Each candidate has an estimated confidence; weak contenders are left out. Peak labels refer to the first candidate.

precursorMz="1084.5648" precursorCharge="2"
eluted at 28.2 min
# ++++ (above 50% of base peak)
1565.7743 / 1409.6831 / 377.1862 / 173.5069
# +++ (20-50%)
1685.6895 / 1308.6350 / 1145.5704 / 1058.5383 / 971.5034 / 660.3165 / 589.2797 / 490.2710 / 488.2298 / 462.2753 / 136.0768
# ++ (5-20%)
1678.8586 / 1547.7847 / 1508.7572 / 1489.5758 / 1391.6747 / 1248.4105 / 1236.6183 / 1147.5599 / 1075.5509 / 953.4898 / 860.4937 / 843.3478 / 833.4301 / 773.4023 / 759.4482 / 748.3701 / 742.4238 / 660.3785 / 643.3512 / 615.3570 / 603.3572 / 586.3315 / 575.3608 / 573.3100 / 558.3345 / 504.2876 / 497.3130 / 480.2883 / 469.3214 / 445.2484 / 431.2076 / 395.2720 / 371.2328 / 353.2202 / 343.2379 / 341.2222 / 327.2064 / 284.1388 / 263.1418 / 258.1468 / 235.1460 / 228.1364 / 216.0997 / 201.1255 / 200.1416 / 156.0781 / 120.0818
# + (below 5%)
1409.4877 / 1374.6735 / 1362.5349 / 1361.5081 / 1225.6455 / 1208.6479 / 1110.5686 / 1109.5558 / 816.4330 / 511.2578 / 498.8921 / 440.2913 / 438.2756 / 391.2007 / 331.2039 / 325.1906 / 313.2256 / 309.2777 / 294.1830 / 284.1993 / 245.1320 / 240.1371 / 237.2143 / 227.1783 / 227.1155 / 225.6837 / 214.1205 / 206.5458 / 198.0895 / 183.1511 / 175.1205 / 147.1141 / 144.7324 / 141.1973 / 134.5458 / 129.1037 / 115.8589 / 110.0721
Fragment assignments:
156.08 y1
227.12 y2
284.14 y3
431.21 y4
488.23 y5
589.28 y6
660.32 y7
773.40 y8
971.50 y10
1058.54 y11
1145.57 y12
1308.64 y13
1409.68 y14
1508.76 y15
1565.77 y16
1678.86 y17
953.49 y19++
263.14 b2
377.19 b3
490.27 b4
603.36 b5
660.38 b6
759.45 b7
860.49 b8
1391.67 y14-H2O
245.13 b2-H2O
586.33 b5-NH3
643.35 b6-NH3
742.42 b7-NH3
235.15 a2
462.28 a4
575.36 a5
1075.55 prec-H2O++
200.14 internal NL-CO
201.13 internal VT
214.12 internal VN
227.18 internal LL
228.14 internal NL
240.14 internal GVT-H2O
258.15 internal GVT
284.20 internal LLG
327.21 internal VNL
341.22 internal NLL
371.23 internal LGVT
440.29 internal VNLL
110.07 immonium H
120.08 immonium F
136.08 immonium Y
Candidates:
1. YVNLLGVTYSSPTLATGFGAH (almost certain)
Modifications: none
Chemical formula: C100H150N24O30
Calculated mass: 2167.0950 Da
Precursor error: +9.3 ppm
Bonds covered: 18 of 20
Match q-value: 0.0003
Protein match: Proteasome subunit beta type-7 (PRE4, P30657)
Protein positions: 162-182

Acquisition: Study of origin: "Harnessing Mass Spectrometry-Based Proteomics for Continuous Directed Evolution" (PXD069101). Sample: Saccharomyces cerevisiae. The proteins underwent trypsin digestion. Fragmentation by HCD.